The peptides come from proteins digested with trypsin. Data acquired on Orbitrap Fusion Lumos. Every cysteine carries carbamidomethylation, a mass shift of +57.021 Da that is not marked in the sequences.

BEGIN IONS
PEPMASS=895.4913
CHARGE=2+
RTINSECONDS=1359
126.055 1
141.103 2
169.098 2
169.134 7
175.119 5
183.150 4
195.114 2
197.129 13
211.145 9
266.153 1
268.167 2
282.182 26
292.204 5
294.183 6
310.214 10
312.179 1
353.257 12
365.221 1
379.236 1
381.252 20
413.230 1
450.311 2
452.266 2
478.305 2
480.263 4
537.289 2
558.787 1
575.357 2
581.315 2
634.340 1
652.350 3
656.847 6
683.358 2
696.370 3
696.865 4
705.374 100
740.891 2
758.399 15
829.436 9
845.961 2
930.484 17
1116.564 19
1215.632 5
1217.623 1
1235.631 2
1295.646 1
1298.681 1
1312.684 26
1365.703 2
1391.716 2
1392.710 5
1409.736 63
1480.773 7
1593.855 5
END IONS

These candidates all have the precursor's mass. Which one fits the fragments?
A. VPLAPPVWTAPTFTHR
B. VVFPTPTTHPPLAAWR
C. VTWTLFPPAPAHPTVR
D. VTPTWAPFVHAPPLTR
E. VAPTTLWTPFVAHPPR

Choice A (VPLAPPVWTAPTFTHR). b and y ions matched: 22 for A, 2 for B, 2 for C, 3 for D and 3 for E.

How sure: 99%
Peaks accounted for:
AP-CO internal	141.10
AP internal	169.10
a2	169.13
y1	175.12
PL-CO internal	183.15
PP internal	195.11
b2	197.13
PL internal	211.15
APP internal	266.15
PLA internal	282.18
b3-H2O	292.20
PPV internal	294.18
b3	310.21
y2	312.18
a4	353.26
APPV internal	365.22
PLAP internal	379.24
b4	381.25
y3	413.23
a5	450.31
b5	478.31
PPVW internal	480.26
y9^2	558.79
b6	575.36
PPVWT internal	581.32
PPVWTA internal	652.35
y11^2	656.85
y12-H2O^2	696.37
y12-NH3^2	696.87
y12^2	705.37
y13^2	740.89
y6	758.40
y7	829.44
y15^2	845.96
y8	930.48
y9	1116.56
y10	1215.63
y11	1312.68
y12-NH3	1392.71
y12	1409.74
y13	1480.77
y14	1593.86